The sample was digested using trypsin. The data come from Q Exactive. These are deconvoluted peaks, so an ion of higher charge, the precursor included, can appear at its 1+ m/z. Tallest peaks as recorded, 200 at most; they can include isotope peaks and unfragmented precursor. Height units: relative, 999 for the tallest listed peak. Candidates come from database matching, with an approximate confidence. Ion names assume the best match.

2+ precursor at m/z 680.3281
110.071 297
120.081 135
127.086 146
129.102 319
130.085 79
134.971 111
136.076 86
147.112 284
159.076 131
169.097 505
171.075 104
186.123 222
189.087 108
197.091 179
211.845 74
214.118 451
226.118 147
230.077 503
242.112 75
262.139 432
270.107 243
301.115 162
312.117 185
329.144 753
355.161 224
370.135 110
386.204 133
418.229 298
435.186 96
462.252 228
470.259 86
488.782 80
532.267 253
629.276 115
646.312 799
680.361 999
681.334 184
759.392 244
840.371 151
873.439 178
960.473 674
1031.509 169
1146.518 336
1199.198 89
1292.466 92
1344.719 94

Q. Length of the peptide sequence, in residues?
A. It has 13 residues.

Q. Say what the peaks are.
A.
y1	147.112
y2	262.139
y4	418.229
y5	532.267
y6	646.312
y7	759.392
y8	873.439
y9	960.473
y10	1031.509
b2	214.118
b3	329.144
y1-H2O	129.102
y1-NH3	130.085
b2-NH3	197.091
b3-NH3	312.117
a2	186.123
internal AS	159.076
internal ND	230.077
internal NDA	301.115
internal ASNI	386.204

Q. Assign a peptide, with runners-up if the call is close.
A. VNDASNINNGVDK (confidence 0.99)

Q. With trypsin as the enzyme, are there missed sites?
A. No missed sites.

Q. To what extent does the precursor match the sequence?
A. The expected m/z is 680.3286, making the error -0.7 ppm.